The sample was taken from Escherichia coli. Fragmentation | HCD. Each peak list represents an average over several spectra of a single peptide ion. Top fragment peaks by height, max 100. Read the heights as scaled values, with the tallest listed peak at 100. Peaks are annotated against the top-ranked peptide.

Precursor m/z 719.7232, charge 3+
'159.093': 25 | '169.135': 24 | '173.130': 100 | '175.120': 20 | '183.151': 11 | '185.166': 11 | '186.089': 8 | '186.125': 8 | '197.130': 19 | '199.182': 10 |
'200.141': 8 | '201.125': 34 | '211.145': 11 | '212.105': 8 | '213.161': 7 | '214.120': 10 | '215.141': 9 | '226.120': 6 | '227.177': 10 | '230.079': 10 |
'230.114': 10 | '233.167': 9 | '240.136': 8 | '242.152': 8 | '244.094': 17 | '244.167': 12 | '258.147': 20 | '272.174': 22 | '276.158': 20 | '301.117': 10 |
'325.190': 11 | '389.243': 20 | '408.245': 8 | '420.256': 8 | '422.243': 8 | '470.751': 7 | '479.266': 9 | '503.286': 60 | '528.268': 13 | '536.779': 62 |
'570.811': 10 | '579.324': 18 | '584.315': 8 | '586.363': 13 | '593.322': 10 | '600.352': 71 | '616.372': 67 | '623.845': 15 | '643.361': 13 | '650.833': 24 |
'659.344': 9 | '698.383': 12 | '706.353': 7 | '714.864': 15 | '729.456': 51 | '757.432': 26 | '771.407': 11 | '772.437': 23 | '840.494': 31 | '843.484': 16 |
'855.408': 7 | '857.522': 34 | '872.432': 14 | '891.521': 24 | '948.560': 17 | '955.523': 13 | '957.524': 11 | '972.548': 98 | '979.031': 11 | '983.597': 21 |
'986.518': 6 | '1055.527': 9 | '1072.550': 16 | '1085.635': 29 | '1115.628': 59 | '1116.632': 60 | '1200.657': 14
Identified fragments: 159.093 is imm(W), 173.130 is a2, 186.089 is int. AN, 199.182 is int. LI-CO, 201.125 is b2, 227.177 is int. LI, 230.079 is int. ND, 242.152 is int. QL, 244.094 is int. DQ, 258.147 is y2-H2O, 276.158 is y2, 301.117 is int. AND, 389.243 is y3, 420.256 is y7-H2O 2+, 422.243 is b7 2+, 470.751 is b8-NH3 2+, 479.266 is b8 2+, 503.286 is y4, 528.268 is b9-NH3 2+, 536.779 is b9 2+, 584.315 is b10-H2O 2+, 586.363 is b5, 593.322 is b10 2+, 616.372 is y5, 650.833 is b11 2+, 706.353 is b12-NH3 2+, 714.864 is b12 2+, 729.456 is y6, 771.407 is b13 2+, 772.437 is b6, 840.494 is y7-NH3, 843.484 is b7, 857.522 is y7, 955.523 is y8-NH3, 957.524 is b8, 972.548 is y8, 979.031 is y16 2+, 1055.527 is b9-NH3, 1072.550 is b9, 1085.635 is y9, 1200.657 is y10
Interpretation: SLKKEWANDLDQLINLEK
Estimated probability: 0.99
Molecular formula: C96H157N25O31
Calculated monoisotopic mass: 2156.1477 Da
Backbone bonds with an ion: 13 of 17